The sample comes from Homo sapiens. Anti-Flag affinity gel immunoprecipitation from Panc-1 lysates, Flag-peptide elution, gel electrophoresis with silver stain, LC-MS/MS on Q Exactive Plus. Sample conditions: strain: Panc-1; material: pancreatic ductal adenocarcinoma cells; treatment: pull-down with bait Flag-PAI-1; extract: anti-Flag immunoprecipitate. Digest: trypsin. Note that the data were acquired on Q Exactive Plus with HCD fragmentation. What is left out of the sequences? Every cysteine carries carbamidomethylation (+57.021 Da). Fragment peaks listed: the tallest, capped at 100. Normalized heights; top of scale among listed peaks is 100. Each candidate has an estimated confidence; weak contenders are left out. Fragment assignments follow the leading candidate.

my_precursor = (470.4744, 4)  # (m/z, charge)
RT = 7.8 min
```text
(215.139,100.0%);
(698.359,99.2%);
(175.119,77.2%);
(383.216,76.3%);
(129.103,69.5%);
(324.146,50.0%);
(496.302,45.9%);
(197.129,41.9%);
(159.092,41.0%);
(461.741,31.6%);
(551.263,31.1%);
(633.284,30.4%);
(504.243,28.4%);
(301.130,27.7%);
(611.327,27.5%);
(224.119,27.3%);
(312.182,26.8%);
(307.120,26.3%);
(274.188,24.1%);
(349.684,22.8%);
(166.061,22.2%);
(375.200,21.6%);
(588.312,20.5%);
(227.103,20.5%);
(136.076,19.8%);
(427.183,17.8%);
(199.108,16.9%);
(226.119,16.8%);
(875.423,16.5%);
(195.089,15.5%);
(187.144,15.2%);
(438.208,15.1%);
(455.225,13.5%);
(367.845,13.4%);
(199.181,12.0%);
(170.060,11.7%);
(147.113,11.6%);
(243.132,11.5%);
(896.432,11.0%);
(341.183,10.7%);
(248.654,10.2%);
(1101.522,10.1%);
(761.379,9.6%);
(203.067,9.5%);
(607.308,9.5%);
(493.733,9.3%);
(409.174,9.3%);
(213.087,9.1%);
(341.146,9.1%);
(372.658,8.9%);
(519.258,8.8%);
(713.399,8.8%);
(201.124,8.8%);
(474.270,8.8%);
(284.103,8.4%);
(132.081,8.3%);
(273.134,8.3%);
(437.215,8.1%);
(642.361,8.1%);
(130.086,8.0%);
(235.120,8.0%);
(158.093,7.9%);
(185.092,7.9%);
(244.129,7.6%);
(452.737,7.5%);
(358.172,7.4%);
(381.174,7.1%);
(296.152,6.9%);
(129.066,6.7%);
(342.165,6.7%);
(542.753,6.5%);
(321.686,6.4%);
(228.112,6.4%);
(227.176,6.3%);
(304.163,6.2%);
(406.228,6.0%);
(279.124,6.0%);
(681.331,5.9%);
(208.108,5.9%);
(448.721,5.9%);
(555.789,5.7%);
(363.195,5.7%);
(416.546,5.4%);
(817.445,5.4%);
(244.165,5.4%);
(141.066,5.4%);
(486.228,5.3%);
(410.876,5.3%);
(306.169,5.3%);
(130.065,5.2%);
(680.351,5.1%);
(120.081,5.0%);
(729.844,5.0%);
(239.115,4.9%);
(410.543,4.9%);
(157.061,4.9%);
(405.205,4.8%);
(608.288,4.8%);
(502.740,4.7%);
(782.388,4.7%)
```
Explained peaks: 175.119 = y1, 304.163 = y2, 375.200 = y3, 504.243 = y4, 633.284 = y5, 761.379 = y6, 1101.522 = y9, 551.263 = y9(2+), 367.845 = y9(3+), 608.288 = y10(2+), 729.844 = y12(2+), 519.258 = y13(3+), 324.146 = b2, 875.423 = b7, 438.208 = b7(2+), 502.740 = b8(2+), 158.093 = y1-NH3, 358.172 = y3-NH3, 486.228 = y4-H2O, 542.753 = y9-NH3(2+), 381.174 = b6-NH3(2+), 493.733 = b8-H2O(2+), 296.152 = a2, 341.146 = internal NPE, 341.183 = internal PDK, 455.225 = internal PDKN, 159.092 = W immonium
Top hit: WHPDKNPENKEEAER
Posterior probability: 99%
Lower-ranked matches: none
Mods: none | Calculated monoisotopic mass: 1877.8656 Da | Mass error: +1.5 ppm | Backbone bonds with an ion: 12 of 14 | Residues the ladder does not order: W1-H2, D4-K5
Apparently also in the isolation window: YHTINGHNAEVR/3 at m/z 470.90, with 274.188 = y2, 301.130 = b2, 474.270 = y4, 588.312 = y5, 782.388 = y7, 896.432 = y8